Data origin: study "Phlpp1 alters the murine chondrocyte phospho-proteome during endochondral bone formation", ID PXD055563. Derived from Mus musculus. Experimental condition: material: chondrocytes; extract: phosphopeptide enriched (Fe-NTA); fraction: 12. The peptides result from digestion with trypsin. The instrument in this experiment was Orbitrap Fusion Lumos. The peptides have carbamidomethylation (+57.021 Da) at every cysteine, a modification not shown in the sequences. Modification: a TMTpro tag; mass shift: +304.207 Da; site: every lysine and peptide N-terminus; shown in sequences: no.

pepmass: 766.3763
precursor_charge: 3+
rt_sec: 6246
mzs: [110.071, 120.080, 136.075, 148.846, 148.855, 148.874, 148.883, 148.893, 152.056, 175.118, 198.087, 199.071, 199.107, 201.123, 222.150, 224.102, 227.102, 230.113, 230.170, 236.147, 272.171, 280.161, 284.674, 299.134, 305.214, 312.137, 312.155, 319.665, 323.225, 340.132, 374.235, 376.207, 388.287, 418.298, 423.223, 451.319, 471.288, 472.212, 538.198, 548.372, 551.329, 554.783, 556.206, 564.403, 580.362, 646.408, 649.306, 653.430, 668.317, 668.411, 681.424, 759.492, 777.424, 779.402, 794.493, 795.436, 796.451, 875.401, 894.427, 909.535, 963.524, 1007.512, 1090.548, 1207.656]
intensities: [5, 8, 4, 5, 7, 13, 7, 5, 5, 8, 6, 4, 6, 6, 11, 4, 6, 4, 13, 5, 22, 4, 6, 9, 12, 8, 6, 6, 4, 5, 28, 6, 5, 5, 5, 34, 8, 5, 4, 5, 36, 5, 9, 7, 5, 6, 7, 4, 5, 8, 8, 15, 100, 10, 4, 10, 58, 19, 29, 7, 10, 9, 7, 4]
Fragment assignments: y1+ +R 175.118 | y2+ +P 272.171 | y5+ +PLS(+79.97) 649.306 | y7+ +PE 875.401 | b1+ +S(+79.97) 472.212 | b4+ +PPI 779.402 | b5+ +D 894.427 | b6+ +L 1007.512 | y5-H3PO4+ 551.329 | y7-H3PO4+ 777.424 | y9-H3PO4+ 963.524 | b2-H3PO4+ 471.288 | b4-H3PO4+ 681.424 | b5-H3PO4+ 796.451 | b6-H3PO4+ 909.535 | b7-H2O+ 1090.548 | internal PE-CO 199.107 | internal PE 227.102 | internal TQ 230.113 | internal PPID 423.223 | tag ion 305.214
Sequence: S(+79.97)PPIDLTQSVPEPLS(+79.97)PR
Certainty: very strong
Formula: C89[13C]7H160N22[15N]2O36P2; Monoisotopic mass: 2296.1078 Da; Protein: Structure-specific endonuclease subunit SLX4 (Slx4, Q6P1D7); Position in protein: 926-942